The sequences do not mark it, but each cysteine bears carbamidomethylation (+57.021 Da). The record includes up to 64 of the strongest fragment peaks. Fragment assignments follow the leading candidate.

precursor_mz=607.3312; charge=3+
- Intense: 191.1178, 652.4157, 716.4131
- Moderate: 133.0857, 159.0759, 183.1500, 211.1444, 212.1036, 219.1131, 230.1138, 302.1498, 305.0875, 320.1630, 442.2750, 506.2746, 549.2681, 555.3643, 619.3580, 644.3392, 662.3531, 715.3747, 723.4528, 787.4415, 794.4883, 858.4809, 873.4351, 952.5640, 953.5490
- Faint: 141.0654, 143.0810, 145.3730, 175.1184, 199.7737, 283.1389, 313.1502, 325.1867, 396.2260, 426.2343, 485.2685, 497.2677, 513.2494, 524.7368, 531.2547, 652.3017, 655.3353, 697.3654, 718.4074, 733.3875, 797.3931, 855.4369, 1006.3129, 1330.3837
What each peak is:
175.1184: y1+
506.2746: y4+
619.3580: y5+
716.4131: y6+
787.4415: y7+
858.4809: y8+
219.1131: b2+
320.1630: b3+
549.2681: b6+
662.3531: b7+
733.3875: b8+
442.2750: y4-CH4SO+
555.3643: y5-CH4SO+
652.4157: y6-CH4SO+
723.4528: y7-CH4SO+
794.4883: y8-CH4SO+
302.1498: b3-H2O+
531.2547: b6-H2O+
644.3392: b7-H2O+
715.3747: b8-H2O+
873.4351: b10-H2O+
191.1178: a2+
141.0654: AS-H2O internal
143.0810: AA internal
159.0759: AS internal
183.1500: PL-CO internal
211.1444: PL internal
212.1036: ASA-H2O internal
230.1138: ASA internal
Call: FATASALAASAAAPLLM[Oxidation]AR
Estimated confidence: 0.99
Theoretical neutral mass: 1818.9662 Da
Precursor error: +3.1 ppm
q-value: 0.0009
Protein: Large ribosomal subunit protein uL4 C-terminal domain-containing protein (SMACR_02606, A0A8S9A057)
Position in protein: 121-139
Neutral mass: 1818.972 Da
Residues the ladder does not order: F1-A2, A4-A6, A9-A11, L16-A18

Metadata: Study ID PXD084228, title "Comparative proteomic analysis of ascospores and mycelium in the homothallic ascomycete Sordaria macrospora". Organism: Sordaria macrospora. The sample: genotype: wild type; medium: SWG medium. The digesting enzyme was trypsin. Measured on Q Exactive HF (HCD).